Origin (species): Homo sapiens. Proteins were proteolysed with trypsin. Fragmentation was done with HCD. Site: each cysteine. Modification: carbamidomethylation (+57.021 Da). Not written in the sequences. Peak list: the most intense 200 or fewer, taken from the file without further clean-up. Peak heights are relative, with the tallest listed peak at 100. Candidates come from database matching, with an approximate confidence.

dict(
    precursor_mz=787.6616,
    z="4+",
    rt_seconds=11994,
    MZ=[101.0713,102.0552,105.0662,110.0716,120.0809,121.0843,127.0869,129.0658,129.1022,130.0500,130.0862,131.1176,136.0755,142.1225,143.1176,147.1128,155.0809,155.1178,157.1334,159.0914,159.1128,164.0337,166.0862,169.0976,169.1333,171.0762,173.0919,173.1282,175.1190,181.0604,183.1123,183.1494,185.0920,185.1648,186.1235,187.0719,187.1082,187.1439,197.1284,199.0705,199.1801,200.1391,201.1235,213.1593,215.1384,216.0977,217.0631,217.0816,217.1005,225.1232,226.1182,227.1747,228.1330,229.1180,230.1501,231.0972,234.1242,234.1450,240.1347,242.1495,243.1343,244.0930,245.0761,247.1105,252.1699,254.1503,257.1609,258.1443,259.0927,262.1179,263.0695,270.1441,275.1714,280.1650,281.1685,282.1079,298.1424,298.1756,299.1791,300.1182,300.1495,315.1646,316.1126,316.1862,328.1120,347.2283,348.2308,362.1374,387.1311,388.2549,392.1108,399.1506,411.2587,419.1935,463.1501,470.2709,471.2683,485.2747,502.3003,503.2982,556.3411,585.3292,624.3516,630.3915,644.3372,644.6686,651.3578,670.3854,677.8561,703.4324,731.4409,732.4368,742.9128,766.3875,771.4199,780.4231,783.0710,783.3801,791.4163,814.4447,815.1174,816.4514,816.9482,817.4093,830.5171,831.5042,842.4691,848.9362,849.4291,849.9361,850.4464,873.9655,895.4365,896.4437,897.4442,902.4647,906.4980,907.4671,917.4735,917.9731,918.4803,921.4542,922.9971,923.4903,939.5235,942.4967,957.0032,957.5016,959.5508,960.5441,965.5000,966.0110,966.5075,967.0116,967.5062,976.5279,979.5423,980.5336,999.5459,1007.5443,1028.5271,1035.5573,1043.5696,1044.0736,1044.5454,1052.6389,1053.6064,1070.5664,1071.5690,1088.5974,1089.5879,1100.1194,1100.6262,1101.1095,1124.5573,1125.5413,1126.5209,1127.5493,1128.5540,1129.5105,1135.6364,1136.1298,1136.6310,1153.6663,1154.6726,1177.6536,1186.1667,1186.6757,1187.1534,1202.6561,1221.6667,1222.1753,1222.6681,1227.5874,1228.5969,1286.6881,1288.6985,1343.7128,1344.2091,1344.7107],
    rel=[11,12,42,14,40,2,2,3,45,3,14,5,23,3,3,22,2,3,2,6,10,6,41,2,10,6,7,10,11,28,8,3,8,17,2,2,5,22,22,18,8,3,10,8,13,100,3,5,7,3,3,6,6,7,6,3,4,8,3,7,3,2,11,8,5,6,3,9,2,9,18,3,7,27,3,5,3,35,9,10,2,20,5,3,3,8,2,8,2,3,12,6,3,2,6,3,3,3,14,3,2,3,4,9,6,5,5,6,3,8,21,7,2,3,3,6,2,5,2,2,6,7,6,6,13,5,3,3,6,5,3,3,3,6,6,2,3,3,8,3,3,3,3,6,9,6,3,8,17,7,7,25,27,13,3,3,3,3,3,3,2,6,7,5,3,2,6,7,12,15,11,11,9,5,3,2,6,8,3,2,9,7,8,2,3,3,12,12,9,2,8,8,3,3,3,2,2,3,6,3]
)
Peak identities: 101.0713 imm Q, 102.0552 imm E, 129.1022 y_1-H2O, 130.0862 y_1-NH3, 147.1128 y_1, 199.0705 b_2-NH3, 216.0977 b_2, 217.1005 b_2 13C, 257.1609 y_2-H2O, 258.1443 y_2-NH3, 275.1714 y_2, 298.1424 b_3-NH3, 315.1646 b_3, 316.1126 int DEA, 362.1374 int VM(+15.99)D, 388.2549 y_3, 392.1108 int M(+15.99)DE, 463.1501 int M(+15.99)DEA, 471.2683 y_8-H2O 2+, 485.2747 y_4-NH3, 502.3003 y_4, 630.3915 y_5, 731.4409 y_6, 742.9128 y_13-H2O 2+, 771.4199 y_14-H2O 2+, 780.4231 y_14 2+, 830.5171 y_7, 921.4542 b_17-H2O 2+, 922.9971 y_16 2+, 959.5508 y_8, 979.5423 y_17 2+, 1043.5696 y_18 2+, 1044.0736 y_18 2+ 13C, 1070.5664 y_9-H2O, 1071.5690 y_9-NH3, 1088.5974 y_9, 1100.1194 y_19 2+, 1100.6262 y_19 2+ 13C, 1135.6364 y_20 2+, 1136.1298 y_20 2+ 13C, 1136.6310 y_20 2+ 13C2, 1177.6536 y_21-NH3 2+, 1186.1667 y_21 2+, 1186.6757 y_21 2+ 13C, 1221.6667 y_22 2+, 1222.1753 y_22 2+ 13C, 1222.6681 y_22 2+ 13C2, 1288.6985 y_11, 1343.7128 y_24 2+, 1344.2091 y_24 2+ 13C, 1344.7107 y_24 2+ 13C2
Putative peptide: SQVM(+15.99)DEATALQLREGLTSIEEVTKNLQK
Confidence: 0.99
Molecular formula: C132H227N37O49S
Calculated mass: 3146.6129 Da
Backbone bonds with an ion: 21 of 27
Source protein: Plectin (PLEC, Q15149)
Protein positions: 4037-4064
Neutral mass: 3146.617 Da
Residues whose order the peaks leave open: S1-Q2, D5-E6, R13-E14, G15-T17, S18-I19